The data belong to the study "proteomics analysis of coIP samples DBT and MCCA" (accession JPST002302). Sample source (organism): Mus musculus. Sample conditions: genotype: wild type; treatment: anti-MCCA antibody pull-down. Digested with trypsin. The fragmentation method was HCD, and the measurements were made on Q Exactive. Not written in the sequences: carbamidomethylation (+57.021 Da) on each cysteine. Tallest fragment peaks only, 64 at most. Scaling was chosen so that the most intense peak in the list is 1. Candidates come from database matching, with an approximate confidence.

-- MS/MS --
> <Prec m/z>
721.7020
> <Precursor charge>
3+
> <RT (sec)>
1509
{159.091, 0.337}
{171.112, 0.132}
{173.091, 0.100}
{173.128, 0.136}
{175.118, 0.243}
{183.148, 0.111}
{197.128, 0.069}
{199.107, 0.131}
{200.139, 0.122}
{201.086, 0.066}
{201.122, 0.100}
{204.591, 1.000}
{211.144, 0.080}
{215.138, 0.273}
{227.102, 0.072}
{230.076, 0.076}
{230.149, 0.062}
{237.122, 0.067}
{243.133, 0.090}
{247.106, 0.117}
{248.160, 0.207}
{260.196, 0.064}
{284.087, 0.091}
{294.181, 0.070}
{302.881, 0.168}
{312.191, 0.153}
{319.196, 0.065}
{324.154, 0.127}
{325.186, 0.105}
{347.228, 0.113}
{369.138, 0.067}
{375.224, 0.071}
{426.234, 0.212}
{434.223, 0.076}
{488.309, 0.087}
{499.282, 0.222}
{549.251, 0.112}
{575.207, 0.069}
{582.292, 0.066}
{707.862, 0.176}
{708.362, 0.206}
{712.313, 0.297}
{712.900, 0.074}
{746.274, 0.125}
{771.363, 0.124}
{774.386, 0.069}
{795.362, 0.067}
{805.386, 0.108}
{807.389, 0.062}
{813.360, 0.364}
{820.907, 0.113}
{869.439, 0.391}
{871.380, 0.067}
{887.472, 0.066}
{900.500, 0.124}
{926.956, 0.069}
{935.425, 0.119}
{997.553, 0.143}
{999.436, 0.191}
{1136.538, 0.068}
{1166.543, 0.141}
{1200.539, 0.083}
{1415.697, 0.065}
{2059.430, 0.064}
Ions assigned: y2 +TK 248.160; y3 +V 347.228; y8 900.500; y9 +P 997.553; y9++ 499.282; y15++ 820.907; y16++ +P 869.439; b2 +TP 199.107; b3 +L 312.191; b4 +N 426.234; b7 +PPE(+21.98) 771.363; b11 1166.543; y2-H2O 230.149; b3-H2O 294.181; a2 171.112; int. PPE 324.154; int. PLN 325.186
Best match: TPLNPPEPPSNPPEVLDVTK, carrying a sodium ion in place of a proton (+21.982 Da) at an undetermined site
Confidence: 0.40